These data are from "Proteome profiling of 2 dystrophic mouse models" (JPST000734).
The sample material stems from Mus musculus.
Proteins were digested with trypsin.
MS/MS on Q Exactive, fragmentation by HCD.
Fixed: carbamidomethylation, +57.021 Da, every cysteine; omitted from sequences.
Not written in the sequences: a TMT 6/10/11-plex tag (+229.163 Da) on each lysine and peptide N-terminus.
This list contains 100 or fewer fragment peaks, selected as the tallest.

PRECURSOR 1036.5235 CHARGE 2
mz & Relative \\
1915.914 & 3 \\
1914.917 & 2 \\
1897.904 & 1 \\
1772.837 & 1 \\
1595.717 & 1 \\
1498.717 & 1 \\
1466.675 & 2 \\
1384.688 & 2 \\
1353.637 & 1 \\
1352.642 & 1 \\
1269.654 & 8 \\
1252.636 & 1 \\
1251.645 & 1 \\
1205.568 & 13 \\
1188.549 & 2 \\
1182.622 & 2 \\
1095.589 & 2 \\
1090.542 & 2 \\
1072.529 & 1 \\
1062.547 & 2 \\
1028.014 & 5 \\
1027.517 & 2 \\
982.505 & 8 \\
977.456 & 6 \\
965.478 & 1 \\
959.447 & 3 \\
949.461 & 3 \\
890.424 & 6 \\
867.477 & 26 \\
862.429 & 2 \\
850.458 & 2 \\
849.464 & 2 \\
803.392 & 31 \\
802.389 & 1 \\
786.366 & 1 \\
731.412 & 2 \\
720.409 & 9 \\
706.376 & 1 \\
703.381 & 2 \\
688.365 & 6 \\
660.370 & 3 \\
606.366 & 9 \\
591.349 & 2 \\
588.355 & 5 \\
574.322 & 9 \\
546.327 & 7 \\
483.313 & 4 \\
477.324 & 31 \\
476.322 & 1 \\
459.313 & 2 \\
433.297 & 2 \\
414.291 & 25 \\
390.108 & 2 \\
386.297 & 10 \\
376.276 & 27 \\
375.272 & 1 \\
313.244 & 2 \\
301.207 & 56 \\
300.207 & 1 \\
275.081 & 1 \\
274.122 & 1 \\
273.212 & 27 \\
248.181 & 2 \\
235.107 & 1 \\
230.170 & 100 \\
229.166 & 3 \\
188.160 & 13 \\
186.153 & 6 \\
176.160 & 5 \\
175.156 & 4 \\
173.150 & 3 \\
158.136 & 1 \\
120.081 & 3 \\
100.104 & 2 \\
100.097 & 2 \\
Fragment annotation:
* 376.276 = y1
* 477.324 = y2
* 606.366 = y3
* 720.409 = y4
* 867.477 = y5
* 982.505 = y6
* 1095.589 = y7
* 1182.622 = y8
* 1269.654 = y9
* 1384.688 = y10
* 1498.717 = y11
* 301.207 = b1
* 414.291 = b2
* 574.322 = b3
* 688.365 = b4
* 803.392 = b5
* 890.424 = b6
* 977.456 = b7
* 1090.542 = b8
* 1205.568 = b9
* 1352.642 = b10
* 1466.675 = b11
* 1595.717 = b12
* 459.313 = y2-H2O
* 588.355 = y3-H2O
* 703.381 = y4-NH3
* 849.464 = y5-H2O
* 850.458 = y5-NH3
* 965.478 = y6-NH3
* 1251.645 = y9-H2O
* 1252.636 = y9-NH3
* 786.366 = b5-NH3
* 959.447 = b7-H2O
* 1072.529 = b8-H2O
* 1188.549 = b9-NH3
* 273.212 = a1
* 386.297 = a2
* 546.327 = a3
* 660.370 = a4
* 862.429 = a6
* 949.461 = a7
* 1062.547 = a8
* 1027.517 = prec-H2O 2+
* 1028.014 = prec-NH3 2+
* 274.122 = int. LC
* 275.081 = int. CN
* 390.108 = int. CND
* 120.081 = immonium F
* 230.170 = intact tag
* 1353.637 = b10 isotope
Peptide: ALCNDSSLDFNETK, near certain
Molecular formula: C82[13C]8H144N20[15N]2O31S; Calculated monoisotopic mass: 2071.0298 Da; Precursor error: +1.3 ppm; Cleavages seen: 13 of 13; Measured neutral mass: 2071.032 Da; Specificity: one end was not made by the enzyme; Residues the ladder does not order: none